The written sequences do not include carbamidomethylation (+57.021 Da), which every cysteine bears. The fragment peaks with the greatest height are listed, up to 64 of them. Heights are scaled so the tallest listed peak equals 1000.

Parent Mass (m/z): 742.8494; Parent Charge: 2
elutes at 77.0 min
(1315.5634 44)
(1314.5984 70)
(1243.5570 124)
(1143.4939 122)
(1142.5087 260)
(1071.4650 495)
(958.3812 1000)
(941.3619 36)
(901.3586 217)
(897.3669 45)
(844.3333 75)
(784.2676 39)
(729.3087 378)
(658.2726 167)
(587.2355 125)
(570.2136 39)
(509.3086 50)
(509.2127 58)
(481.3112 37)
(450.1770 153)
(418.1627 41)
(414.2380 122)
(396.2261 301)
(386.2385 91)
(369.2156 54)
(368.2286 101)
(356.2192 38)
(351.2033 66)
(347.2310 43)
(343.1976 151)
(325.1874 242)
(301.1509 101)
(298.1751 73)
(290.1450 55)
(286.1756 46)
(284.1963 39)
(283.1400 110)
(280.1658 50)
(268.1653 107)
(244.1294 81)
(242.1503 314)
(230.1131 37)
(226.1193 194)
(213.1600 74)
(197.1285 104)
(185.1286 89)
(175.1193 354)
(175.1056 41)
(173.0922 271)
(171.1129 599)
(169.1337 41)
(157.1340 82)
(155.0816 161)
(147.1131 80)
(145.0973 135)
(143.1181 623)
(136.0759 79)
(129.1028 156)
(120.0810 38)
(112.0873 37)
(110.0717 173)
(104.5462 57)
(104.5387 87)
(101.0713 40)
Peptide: GIATALGGDAAHCDR - very strong
PTMs: only the fixed ones
Precursor error: +0.3 ppm
Matched intensity: 80%
Cleavages seen: 13 of 14
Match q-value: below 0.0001
From protein: Glycine--tRNA ligase beta subunit (glyS, A0A0H3LQ89)
Protein positions: 389-403
Taxon: Bordetella bronchiseptica
Neutral mass: 1483.684 Da
Residues the ladder does not order: G1-I2
Interpreted peaks: 958.3812 = y9, 143.1181 = a2, 171.1129 = b2, 1071.4650 = y10, 729.3087 = y6, 175.1193 = y1, 242.1503 = b3, 396.2261 = b5-H2O, 173.0922 = AT internal, 1142.5087 = y11, 325.1874 = b4-H2O, 901.3586 = y8, 226.1193 = ATA-H2O internal, 110.0717 = H immonium, 658.2726 = y5, 155.0816 = AT-H2O internal, 450.1770 = y3, 343.1976 = b4, 145.0973 = AT-CO internal, 587.2355 = y4, 1243.5570 = y12, 414.2380 = b5, 268.1653 = IAT-H2O internal, 386.2385 = a5, 185.1286 = IA internal, 157.1340 = IA-CO internal, 244.1294 = ATA internal, 844.3333 = y7, 1314.5984 = y13, 290.1450 = y2, 509.3086 = b6-H2O, 286.1756 = IAT internal, 570.2136 = y4-NH3, 112.0873 = R-NH3 immonium, 941.3619 = y9-NH3

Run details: This sample is of Bordetella bronchiseptica origin. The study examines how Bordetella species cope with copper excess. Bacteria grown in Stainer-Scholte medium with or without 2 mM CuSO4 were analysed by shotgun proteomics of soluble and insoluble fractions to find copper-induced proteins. Conditions of this sample: material: cells; medium: Stainer-Scholte medium. The digest was prepared with trypsin. Instrument | Q Exactive.